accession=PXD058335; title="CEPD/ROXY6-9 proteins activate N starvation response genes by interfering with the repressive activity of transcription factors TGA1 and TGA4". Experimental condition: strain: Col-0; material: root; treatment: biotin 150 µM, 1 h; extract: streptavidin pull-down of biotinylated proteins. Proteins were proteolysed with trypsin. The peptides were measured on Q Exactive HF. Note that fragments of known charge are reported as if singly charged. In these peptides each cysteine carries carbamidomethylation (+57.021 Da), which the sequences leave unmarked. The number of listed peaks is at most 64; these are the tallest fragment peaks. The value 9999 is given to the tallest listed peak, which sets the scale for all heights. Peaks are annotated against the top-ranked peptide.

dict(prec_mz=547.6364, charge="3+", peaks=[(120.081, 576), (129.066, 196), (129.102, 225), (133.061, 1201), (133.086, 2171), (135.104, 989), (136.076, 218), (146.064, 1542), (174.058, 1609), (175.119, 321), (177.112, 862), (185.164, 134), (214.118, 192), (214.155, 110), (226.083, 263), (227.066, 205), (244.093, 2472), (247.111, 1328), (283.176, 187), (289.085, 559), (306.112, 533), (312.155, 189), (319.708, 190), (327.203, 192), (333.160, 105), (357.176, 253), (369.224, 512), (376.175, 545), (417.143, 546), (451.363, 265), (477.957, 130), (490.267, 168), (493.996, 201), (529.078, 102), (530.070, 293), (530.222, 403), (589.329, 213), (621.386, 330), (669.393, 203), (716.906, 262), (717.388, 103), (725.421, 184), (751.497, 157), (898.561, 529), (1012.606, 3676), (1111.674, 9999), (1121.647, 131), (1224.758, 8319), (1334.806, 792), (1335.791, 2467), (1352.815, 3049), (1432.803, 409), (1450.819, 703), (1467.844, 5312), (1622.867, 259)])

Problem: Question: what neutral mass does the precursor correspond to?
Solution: 1639.887 Da, calculated as (m/z − 1.00728) × 3.

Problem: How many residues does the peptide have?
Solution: It has 13 residues.

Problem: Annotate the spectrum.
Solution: 175.119 y1 +R | 369.224 y3 +PP | 319.708 y5++ +IR | 751.497 y6 +I | 898.561 y7 +F | 1012.606 y8 +N | 1111.674 y9 +V | 1224.758 y10 +L | 1352.815 y11 +Q | 1467.844 y12 +D | 174.058 b1 +(+42.01)-M | 289.085 b2 +D | 417.143 b3 +Q | 621.386 y5-NH3 | 1335.791 y11-NH3 | 1450.819 y12-NH3 | 725.421 y12-H2O++ | 146.064 a1 | 214.118 int VN | 244.093 int DQ | 327.203 int LVN | 357.176 int DQL | 120.081 imm F

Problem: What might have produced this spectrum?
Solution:
1. (+42.01)-MDQLVNFIIRPPR (near certain, 99%)

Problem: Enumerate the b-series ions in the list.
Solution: b1, b2 and b3.

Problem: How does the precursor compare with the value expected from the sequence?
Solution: We calculate m/z 547.6362, so the error is +0.3 ppm.

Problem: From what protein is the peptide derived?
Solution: Serine aminopeptidase S33 domain-containing protein (Q9LUH4), residues 1 to 13; number of other genes with the same peptide: 2.

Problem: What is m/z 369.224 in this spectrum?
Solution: Ion y3 is the peak at m/z 369.224: the last 3 residues (PPR), charge 1+.